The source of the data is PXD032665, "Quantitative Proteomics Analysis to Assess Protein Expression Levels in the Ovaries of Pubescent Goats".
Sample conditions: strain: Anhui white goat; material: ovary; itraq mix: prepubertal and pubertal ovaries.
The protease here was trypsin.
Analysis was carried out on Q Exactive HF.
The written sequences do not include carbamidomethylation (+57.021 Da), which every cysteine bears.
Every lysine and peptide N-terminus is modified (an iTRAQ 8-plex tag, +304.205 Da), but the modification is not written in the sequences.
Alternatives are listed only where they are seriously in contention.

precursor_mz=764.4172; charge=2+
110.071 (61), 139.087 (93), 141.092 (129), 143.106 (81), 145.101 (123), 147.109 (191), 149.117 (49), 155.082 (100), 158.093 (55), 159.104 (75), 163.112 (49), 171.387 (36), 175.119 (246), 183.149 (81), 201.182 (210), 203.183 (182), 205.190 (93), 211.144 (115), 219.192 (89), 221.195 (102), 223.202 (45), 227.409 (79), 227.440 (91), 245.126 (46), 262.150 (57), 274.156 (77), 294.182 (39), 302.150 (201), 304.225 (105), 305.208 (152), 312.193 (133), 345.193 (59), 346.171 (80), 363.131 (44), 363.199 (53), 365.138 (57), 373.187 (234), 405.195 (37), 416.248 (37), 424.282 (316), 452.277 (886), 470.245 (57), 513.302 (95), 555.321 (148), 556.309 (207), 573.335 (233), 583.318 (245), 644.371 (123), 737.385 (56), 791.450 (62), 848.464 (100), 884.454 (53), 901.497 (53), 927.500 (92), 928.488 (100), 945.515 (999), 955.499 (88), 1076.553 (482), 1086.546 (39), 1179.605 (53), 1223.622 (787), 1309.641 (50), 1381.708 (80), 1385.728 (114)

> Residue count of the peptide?
Its length is 11 residues.

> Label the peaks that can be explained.
175.12: y1 +R; 262.15: y2 +S; 363.20: y3 +T; 573.34: y5 +PL; 644.37: y6 +A; 791.45: y7 +F; 848.46: y8 +G; 945.52: y9 +P; 1076.55: y10 +M; 452.28: b1 +F; 583.32: b2 +M; 737.39: b4 +PG; 884.45: b5 +F; 955.50: b6 +A; 158.09: y1-NH3; 245.13: y2-NH3; 345.19: y3-H2O; 346.17: y3-NH3; 556.31: y5-NH3; 927.50: y9-H2O; 928.49: y9-NH3; 424.28: a1; 555.32: a2; 155.08: internal PG; 183.15: internal PL-CO; 211.14: internal PL; 294.18: internal PLT-H2O; 302.15: internal PGF; 312.19: internal PLT; 373.19: internal PGFA

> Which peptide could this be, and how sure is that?
FMPGFAPLTSR (almost certain)

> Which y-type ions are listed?
y1, y2, y3, y5, y6, y7, y8, y9 and y10.

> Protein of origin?
Tubulin beta chain (TUBB4B, A0A452FM11), residues 266 to 276; the same sequence is also encoded elsewhere (other genes: 6).